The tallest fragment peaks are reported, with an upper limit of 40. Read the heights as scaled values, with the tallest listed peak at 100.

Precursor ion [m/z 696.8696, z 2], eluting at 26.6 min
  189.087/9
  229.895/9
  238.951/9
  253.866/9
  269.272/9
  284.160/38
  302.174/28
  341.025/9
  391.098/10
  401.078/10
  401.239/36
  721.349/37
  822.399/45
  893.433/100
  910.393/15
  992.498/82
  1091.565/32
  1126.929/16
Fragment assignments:
b2	189.09
b3-H2O	284.16
b3	302.17
b4	401.24
y7	721.35
y8	822.40
y9	893.43
y10	992.50
y11	1091.57
Possible peptides:
1. STIVVATGTTTGER | probable, 90%
Error: -0.7 ppm
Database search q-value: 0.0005
Observed mass: 1391.725 Da

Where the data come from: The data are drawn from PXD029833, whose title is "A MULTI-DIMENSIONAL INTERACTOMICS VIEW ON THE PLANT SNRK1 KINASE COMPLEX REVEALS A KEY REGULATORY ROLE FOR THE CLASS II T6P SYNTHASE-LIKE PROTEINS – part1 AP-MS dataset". This sample is of Arabidopsis thaliana origin. The digest was prepared with trypsin.